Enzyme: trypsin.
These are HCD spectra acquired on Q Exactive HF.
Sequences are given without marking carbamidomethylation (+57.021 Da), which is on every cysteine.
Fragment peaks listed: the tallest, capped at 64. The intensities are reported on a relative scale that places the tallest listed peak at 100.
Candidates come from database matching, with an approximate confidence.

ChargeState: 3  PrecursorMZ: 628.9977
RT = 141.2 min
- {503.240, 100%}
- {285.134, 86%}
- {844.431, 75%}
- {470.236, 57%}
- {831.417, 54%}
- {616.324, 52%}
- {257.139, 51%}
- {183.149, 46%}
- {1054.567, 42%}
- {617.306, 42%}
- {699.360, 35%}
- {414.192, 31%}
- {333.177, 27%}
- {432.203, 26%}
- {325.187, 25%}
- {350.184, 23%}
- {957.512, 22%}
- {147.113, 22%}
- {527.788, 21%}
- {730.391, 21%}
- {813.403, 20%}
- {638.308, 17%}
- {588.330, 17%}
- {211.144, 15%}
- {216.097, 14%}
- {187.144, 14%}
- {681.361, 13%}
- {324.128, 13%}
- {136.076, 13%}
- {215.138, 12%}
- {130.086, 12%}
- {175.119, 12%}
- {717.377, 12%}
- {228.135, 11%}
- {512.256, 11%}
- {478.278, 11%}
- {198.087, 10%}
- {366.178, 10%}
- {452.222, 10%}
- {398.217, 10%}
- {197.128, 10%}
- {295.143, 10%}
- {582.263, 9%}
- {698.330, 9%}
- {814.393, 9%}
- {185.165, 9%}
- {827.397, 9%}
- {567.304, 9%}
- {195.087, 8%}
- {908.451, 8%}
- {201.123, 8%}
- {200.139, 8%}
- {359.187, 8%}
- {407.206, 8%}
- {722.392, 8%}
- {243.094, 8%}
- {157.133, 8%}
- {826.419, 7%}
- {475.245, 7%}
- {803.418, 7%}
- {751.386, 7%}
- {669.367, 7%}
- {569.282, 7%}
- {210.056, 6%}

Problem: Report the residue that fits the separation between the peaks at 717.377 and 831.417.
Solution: gap=114.040; residue=asparagine (N); residue mass=114.043

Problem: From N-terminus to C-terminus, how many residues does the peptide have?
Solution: Peptide length = 16 residues.

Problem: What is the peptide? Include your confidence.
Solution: HFFAITNPLNLFHGEK
Confidence: firm

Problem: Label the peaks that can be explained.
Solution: y1-NH3 = 130.086 | y1 = 147.113 | int(PL-CO) = 183.149 | int(IT-CO) = 187.144 | int(HG) = 195.087 | int(IT-H2O) = 197.128 | int(TN-H2O) = 198.087 | int(LN-CO) = 200.139 | int(PL) = 211.144 | int(IT) = 215.138 | int(TN) = 216.097 | int(LN) = 228.135 | a2 = 257.139 | b2 = 285.134 | int(FF) = 295.143 | int(HGE) = 324.128 | int(NPL) = 325.187 | y3 = 333.177 | b6-H2O++ = 350.184 | b6++ = 359.187 | int(FFA) = 366.178 | int(LFH) = 398.217 | b7-H2O++ = 407.206 | b3-H2O = 414.192 | b3 = 432.203 | y4-H2O = 452.222 | y4 = 470.236 | a4 = 475.245 | b4 = 503.240 | y9++ = 527.788 | a5 = 588.330 | b5 = 616.324 | y5 = 617.306 | b6-H2O = 699.360 | b6 = 717.377 | y6 = 730.391 | a7 = 803.418 | b7-H2O = 813.403 | b7-NH3 = 814.393 | y7-H2O = 826.419 | y7-NH3 = 827.397 | b7 = 831.417 | y7 = 844.431 | y8 = 957.512 | y9 = 1054.567

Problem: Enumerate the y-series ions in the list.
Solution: y1, y3, y4, y5, y6, y7, y8 and y9.

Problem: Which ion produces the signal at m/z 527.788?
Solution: m/z 527.788 is assigned as y9++, that is, the last 9 residues (PLNLFHGEK), charge 2+.

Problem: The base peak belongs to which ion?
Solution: m/z 503.240 is assigned as b4, that is, the first 4 residues (HFFA), charge 1+.

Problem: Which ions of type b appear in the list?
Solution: b2, b3, b4, b5, b6 and b7.